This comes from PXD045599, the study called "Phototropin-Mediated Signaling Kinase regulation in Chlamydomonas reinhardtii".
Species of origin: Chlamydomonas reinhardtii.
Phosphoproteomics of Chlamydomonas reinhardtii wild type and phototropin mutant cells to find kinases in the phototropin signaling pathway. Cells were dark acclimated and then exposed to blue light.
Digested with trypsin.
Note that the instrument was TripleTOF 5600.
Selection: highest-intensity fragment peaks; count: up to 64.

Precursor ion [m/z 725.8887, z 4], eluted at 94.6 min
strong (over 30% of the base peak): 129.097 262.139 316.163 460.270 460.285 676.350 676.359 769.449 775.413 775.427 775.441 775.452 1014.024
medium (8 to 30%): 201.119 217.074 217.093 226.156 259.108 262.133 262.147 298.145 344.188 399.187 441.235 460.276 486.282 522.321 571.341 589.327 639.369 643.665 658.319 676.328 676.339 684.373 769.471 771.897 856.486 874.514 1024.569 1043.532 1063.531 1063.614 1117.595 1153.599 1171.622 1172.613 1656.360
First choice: KPTLESLSADELEELKNEVVSEVVDK
Confidence in the match: 90%
Other contenders: none found
Modifications: none
Molecular formula: C125H210N30O48
Monoisotopic mass: 2899.4914 Da
Error: +11.8 ppm
Share of listed intensity explained: 32%
Bonds covered: 10 of 25
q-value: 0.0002
Protein match: Uncharacterized protein (CHLRE_06g304350v5, A8IN92)
Organism: Chlamydomonas reinhardtii
Residues whose order the peaks leave open: K1-P2, T3-L7, A9-K16, N17-E18, D25-K26
Assigned peaks:
226.156	b2
262.139	y2
344.188	y3-NH3
441.235	internal PTLE
460.276	y4
589.327	y5
676.339	b18+++
676.350	y6
769.449	b7
775.413	y7
856.486	b8
1014.024	b18++
1063.531	b19++
1117.595	y10